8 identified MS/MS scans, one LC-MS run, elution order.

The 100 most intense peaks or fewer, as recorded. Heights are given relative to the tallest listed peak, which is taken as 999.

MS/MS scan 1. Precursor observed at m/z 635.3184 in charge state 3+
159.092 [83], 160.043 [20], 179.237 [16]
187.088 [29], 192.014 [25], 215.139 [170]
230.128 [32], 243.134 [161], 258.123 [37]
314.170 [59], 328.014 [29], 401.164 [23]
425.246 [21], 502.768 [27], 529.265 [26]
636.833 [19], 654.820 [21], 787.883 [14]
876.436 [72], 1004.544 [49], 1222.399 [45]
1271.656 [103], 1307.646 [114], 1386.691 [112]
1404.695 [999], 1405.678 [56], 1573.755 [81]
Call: LEAWPSTDKTKREEVD
Confidence in the match: fairly high
Chemical formula: C82H130N22O30
Mass error: +0.6 ppm
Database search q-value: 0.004
Matched peaks: {"159.09": "Imm-W", "215.14": "a2", "230.13": "int. AW-CO", "243.13": "b2", "258.12": "int. AW", "314.17": "b3", "401.16": "int. PSTD", "502.77": "y8++", "529.27": "int. PSTDK", "876.44": "y7", "1004.54": "y8", "1307.65": "y11", "1386.69": "y12-H2O", "1404.70": "y12", "1573.76": "y13-NH3"}

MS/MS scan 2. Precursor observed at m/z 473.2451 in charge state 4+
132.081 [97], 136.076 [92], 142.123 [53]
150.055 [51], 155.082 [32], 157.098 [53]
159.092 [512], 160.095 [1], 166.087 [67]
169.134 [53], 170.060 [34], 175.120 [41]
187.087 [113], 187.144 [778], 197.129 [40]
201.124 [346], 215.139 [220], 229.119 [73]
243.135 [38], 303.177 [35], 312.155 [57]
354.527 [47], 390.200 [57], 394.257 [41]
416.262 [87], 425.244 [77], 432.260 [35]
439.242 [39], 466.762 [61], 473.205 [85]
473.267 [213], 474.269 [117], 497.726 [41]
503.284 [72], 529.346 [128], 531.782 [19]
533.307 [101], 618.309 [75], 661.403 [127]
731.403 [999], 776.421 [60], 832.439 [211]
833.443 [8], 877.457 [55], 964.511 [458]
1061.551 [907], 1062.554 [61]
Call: DLTLEAWPSTDKTKRE
Confidence in the match: high
Chemical formula: C82H132N22O29
Mass error: -0.9 ppm
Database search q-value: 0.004
Matched peaks: {"159.09": "Imm-W", "160.10": "Imm-W 13C", "187.14": "int. LT-CO", "197.13": "int. LT-H2O", "201.12": "a2", "215.14": "int. LT", "229.12": "b2", "243.14": "int. LE", "312.16": "b3-H2O", "354.53": "y9+++", "425.24": "b4-H2O", "432.26": "y3", "439.24": "y7++", "533.31": "y4", "661.40": "y5", "776.42": "y6", "964.51": "y8", "1061.55": "y9", "1062.55": "y9 13C"}

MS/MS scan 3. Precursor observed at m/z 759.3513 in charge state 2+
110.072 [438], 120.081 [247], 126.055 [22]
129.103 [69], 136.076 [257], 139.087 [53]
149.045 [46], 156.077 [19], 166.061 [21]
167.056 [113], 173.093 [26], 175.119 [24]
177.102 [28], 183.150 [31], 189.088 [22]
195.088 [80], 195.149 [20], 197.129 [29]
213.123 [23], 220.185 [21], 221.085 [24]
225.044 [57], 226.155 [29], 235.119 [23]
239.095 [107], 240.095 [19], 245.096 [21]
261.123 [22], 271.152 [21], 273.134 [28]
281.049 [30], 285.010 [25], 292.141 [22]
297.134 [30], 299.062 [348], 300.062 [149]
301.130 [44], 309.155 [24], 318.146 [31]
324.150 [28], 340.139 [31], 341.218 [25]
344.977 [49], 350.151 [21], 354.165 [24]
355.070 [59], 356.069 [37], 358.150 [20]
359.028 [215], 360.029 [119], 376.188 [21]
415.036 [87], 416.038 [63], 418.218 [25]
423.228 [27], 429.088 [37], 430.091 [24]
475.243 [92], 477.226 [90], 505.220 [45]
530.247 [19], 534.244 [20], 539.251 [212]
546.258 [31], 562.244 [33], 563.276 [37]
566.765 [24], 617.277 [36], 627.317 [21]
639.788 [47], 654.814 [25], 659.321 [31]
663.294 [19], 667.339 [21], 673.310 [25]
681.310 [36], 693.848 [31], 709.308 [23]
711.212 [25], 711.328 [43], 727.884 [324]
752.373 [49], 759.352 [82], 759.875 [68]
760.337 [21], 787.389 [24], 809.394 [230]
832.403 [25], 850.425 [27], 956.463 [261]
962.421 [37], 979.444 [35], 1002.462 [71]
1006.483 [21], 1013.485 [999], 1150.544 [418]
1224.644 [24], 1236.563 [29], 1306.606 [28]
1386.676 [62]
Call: FGYHGFGGRPPYY
Confidence in the match: high
Chemical formula: C75H92N18O17
Mass error: -0.5 ppm
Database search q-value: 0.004
Matched peaks: {"110.07": "Imm-H", "120.08": "Imm-F", "136.08": "Imm-Y", "177.10": "a2", "195.09": "int. HG", "261.12": "int. PY", "271.15": "int. GGR", "273.13": "int. YH-CO", "301.13": "int. YH", "350.15": "b3-H2O", "358.15": "int. GYH", "418.22": "int. FGGR", "477.23": "a4", "505.22": "b4", "530.25": "b10-NH3++", "534.24": "a5", "539.25": "y4", "562.24": "b5", "681.31": "a6", "709.31": "b6", "752.37": "y6", "759.35": "precursor++", "809.39": "y7", "956.46": "y8", "962.42": "b9-NH3", "1013.49": "y9", "1150.54": "y10"}

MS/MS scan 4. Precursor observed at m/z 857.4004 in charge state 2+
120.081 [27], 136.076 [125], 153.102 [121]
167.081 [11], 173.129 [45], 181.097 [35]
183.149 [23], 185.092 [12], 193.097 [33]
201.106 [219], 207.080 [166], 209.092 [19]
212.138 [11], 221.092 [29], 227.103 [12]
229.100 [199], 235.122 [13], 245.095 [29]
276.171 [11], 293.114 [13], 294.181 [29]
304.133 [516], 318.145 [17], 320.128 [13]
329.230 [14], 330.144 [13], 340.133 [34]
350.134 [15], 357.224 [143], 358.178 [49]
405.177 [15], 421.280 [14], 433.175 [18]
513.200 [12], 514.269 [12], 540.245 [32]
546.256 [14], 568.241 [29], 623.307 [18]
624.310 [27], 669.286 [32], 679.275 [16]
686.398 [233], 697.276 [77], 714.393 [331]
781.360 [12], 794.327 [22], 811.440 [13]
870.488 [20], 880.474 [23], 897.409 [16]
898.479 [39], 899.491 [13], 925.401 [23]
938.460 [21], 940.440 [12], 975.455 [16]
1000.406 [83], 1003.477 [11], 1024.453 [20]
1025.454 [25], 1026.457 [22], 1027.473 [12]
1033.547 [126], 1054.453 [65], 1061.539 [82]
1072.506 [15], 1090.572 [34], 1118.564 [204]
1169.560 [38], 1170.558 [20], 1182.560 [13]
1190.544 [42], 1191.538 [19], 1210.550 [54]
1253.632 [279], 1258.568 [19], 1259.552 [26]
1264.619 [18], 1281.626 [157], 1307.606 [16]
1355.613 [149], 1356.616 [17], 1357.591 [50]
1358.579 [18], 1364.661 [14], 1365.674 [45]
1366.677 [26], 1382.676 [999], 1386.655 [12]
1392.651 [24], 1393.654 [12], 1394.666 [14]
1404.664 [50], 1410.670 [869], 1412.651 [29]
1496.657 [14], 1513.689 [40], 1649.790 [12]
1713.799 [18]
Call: SIRPPYPSYGYEPMG
Confidence in the match: high
Chemical formula: C79H112N18O23S
Mass error: -0.3 ppm
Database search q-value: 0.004
Matched peaks: {"136.08": "Imm-Y", "167.08": "int. PS-H2O", "173.13": "a2", "185.09": "int. PS", "193.10": "int. YG-CO", "201.11": "int. PM-CO", "207.08": "y2", "209.09": "int. EP-H2O", "221.09": "int. YG", "227.10": "int. EP", "229.10": "int. PM", "293.11": "int. YE", "304.13": "y3", "329.23": "a3", "350.13": "int. GYE", "357.22": "b3", "358.18": "int. PPY", "405.18": "int. PSYG", "433.18": "y4", "513.20": "int. YGYE", "568.24": "int. PSYGY", "686.40": "a6", "714.39": "b6", "811.44": "b7", "870.49": "a8", "880.47": "b8-H2O", "898.48": "b8", "1000.41": "y9", "1033.55": "a9", "1061.54": "b9", "1090.57": "a10", "1118.56": "b10", "1253.63": "a11", "1281.63": "b11", "1382.68": "a12", "1392.65": "b12-H2O", "1393.65": "b12-H2O 13C", "1394.67": "b12-H2O 13C2", "1410.67": "b12", "1496.66": "y13-NH3", "1513.69": "y13", "1713.80": "precursor"}

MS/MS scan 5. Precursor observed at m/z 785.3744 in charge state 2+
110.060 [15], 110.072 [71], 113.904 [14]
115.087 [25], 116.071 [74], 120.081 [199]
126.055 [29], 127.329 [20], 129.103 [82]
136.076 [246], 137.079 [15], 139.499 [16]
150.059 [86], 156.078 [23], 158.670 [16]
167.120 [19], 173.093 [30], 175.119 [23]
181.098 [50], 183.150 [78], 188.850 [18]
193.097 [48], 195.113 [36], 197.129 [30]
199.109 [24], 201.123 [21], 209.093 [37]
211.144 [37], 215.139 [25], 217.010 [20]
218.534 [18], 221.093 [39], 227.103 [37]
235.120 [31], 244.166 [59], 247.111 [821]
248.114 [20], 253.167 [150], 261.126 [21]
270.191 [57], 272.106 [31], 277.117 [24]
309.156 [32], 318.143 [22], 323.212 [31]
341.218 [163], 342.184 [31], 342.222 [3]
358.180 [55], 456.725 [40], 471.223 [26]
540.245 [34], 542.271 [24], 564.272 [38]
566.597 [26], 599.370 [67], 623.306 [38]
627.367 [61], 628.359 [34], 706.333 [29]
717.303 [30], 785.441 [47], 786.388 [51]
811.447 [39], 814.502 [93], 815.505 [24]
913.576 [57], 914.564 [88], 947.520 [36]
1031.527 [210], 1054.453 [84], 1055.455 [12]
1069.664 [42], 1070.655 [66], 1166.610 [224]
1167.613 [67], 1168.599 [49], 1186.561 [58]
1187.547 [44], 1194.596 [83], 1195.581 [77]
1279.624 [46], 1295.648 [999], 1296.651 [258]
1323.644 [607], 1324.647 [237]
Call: IRPPYPSYGYEPM
Confidence in the match: high
Chemical formula: C74H104N16O20S
Mass error: +0.6 ppm
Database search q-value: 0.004
Matched peaks: {"136.08": "Imm-Y", "137.08": "Imm-Y 13C", "150.06": "y1", "247.11": "y2", "248.11": "y2 13C", "253.17": "b2-NH3", "270.19": "b2", "358.18": "int. PPY", "599.37": "a5", "627.37": "b5", "811.45": "b7", "1031.53": "b9", "1194.60": "b10", "1295.65": "a11", "1296.65": "a11 13C", "1323.64": "b11", "1324.65": "b11 13C"}

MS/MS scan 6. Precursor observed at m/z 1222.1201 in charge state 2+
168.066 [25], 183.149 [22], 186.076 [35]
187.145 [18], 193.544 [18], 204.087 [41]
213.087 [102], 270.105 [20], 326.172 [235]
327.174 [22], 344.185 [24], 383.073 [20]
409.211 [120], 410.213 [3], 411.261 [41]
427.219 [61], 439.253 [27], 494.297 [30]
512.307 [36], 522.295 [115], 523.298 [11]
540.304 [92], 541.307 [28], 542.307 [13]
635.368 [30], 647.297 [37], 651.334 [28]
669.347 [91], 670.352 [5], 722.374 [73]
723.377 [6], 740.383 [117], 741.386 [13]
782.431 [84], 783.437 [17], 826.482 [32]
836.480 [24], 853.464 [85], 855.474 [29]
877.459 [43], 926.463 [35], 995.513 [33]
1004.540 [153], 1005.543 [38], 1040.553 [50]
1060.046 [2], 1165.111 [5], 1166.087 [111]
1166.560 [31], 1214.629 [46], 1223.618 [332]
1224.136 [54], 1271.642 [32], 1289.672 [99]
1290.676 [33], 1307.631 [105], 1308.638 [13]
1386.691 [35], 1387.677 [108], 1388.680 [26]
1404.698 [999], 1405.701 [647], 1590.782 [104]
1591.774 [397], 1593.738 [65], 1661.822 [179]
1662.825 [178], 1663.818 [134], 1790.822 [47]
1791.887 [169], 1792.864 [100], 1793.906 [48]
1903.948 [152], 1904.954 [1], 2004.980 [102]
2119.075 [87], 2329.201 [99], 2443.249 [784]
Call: LPDLTLEAWPSTDKTKREEVD
Confidence in the match: high
Chemical formula: C107H171N27O38
Mass error: -0.9 ppm
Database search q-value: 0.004
Matched peaks: {"183.15": "a2", "213.09": "int. PD", "326.17": "b3", "327.17": "b3 13C", "344.19": "int. TLE", "411.26": "a4", "427.22": "int. PDLT", "439.25": "b4", "512.31": "a5", "522.30": "b5-H2O", "523.30": "b5-H2O 13C", "540.30": "b5", "541.31": "b5 13C", "542.31": "b5 13C2", "635.37": "b6-H2O", "647.30": "y5", "669.35": "int. PDLTLE", "670.35": "int. PDLTLE 13C", "782.43": "b7", "783.44": "b7 13C", "853.46": "b8", "1004.54": "y8", "1005.54": "y8 13C", "1307.63": "y11", "1308.64": "y11 13C", "1386.69": "y12-H2O", "1387.68": "y12-NH3", "1388.68": "y12-NH3 13C", "1404.70": "y12", "1405.70": "y12 13C", "1590.78": "y13", "1661.82": "y14", "1662.83": "y14 13C", "1663.82": "y14 13C2", "1790.82": "y15", "1903.95": "y16", "1904.95": "y16 13C", "2004.98": "y17", "2443.25": "precursor"}

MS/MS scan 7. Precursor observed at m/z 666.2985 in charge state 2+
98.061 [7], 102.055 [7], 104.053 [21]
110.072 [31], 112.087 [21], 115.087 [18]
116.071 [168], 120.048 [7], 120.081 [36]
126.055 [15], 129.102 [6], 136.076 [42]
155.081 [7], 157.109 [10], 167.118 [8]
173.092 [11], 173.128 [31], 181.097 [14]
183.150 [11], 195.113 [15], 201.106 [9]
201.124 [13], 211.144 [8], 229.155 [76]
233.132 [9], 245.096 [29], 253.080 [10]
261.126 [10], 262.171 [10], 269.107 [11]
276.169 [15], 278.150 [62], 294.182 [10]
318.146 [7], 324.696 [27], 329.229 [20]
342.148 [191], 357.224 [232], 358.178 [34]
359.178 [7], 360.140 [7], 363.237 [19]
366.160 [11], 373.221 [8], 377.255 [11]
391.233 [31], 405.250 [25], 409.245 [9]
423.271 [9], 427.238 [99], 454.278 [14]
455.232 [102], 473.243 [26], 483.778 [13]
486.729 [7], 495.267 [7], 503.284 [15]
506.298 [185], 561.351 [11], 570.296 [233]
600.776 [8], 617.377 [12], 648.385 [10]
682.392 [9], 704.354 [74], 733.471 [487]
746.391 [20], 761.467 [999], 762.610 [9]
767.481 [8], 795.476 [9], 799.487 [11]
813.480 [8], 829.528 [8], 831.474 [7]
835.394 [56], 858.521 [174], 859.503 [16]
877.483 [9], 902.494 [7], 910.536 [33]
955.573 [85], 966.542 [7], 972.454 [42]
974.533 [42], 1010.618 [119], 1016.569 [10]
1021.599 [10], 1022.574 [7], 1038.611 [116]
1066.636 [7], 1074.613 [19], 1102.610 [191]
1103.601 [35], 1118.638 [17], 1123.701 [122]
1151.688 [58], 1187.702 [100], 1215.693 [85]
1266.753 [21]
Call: MPMHMPRMPGF
Confidence in the match: fairly high
Chemical formula: C58H90N16O12S4
Mass error: +1.3 ppm
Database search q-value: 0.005
Matched peaks: {"104.05": "Imm-M", "110.07": "Imm-H", "112.09": "Imm-R-NH3", "120.08": "Imm-F", "201.11": "a2", "360.14": "b3", "486.73": "y8++", "600.78": "y10++", "704.35": "y6", "835.39": "y7", "972.45": "y8"}

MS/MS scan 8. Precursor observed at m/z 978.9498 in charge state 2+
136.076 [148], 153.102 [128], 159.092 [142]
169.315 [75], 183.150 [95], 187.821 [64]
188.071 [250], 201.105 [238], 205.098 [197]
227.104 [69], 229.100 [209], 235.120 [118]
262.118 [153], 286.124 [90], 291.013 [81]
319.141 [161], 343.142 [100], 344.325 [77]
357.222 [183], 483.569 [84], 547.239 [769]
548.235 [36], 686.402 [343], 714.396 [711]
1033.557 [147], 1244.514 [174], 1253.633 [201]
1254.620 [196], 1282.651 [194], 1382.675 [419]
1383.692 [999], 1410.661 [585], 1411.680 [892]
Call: SIRPPYPSYGYEPMGGW
Confidence in the match: fairly high
Chemical formula: C92H125N21O25S
Mass error: -1.3 ppm
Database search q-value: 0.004
Matched peaks: {"136.08": "Imm-Y", "159.09": "Imm-W", "205.10": "y1", "262.12": "y2", "286.12": "int. PMG", "319.14": "y3", "343.14": "int. PMGG", "357.22": "b3", "547.24": "y5", "686.40": "a6", "714.40": "b6", "1382.68": "a12", "1410.66": "b12"}

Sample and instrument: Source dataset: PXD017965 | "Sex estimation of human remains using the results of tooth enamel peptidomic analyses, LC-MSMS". The sample was taken from Homo sapiens. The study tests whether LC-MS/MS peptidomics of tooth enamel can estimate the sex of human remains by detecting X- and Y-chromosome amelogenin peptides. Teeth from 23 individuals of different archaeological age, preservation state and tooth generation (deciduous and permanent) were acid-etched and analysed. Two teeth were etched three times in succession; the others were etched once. The sample: material: tooth enamel (archaeological remains). Sample preparation did not include digestion with a protease. MS used: Q Exactive.